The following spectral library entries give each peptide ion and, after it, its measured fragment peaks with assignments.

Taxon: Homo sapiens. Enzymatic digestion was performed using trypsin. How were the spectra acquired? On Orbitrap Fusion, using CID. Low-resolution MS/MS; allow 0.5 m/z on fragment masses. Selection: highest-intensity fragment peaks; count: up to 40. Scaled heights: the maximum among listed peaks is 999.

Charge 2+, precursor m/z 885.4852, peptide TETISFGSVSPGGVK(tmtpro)
451.33 129 y1
643.36 53
661.42 51 b6-H2O
663.44 70 y11²⁺
664.36 58
704.39 88
705.01 130
756.80 829
760.46 52
761.51 852 y5
762.52 165 y5 M+1
770.59 69 y13²⁺
787.45 47
805.39 46 b8-H2O
847.56 51
848.57 999 y6
849.56 210 y6 M+1
867.68 121
868.46 79
876.59 116 prec-H2O²⁺
904.47 187 b9-H2O
905.48 56
922.52 78 b9
947.58 113 y7
955.57 41
973.52 122
974.45 43
991.51 220 b10-H2O
992.57 62 b10-H2O M+1
1009.56 172 b10
1010.58 49 b10 M+1
1034.66 100 y8
1091.68 245 y9
1092.69 72 y9 M+1
1134.40 213
1135.21 96
1238.78 76 y10
1301.71 49 b14-H2O
1319.70 84 b14
1325.75 93 y11
Estimated confidence: 99%

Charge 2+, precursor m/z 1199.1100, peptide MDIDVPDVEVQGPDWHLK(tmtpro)
668.24 45
806.45 43 y11²⁺
887.60 129 y4
912.57 424 y13²⁺
962.12 232 y14²⁺
1014.58 34 b9
1015.68 34
1019.77 38 y15²⁺
1076.20 144 y16²⁺
1077.05 65
1099.67 61 y6
1107.23 31
1108.13 41
1126.03 35
1129.78 62
1152.88 999
1153.79 560
1154.72 84
1155.69 47
1156.71 195 y7
1157.78 37 y7 M+1
1177.18 31
1213.51 35
1230.23 33
1245.40 32
1266.76 32 y8-H2O
1267.73 105 y8-NH3
1334.10 33
1335.18 47
1335.93 61
1336.88 31
1338.26 31
1383.77 75 y9
1384.76 32 y9 M+1
1476.71 62
1512.85 65 y10
1611.95 45 y11
1615.25 32
1823.98 149 y13
1825.01 40 y13 M+1
Estimated confidence: 99%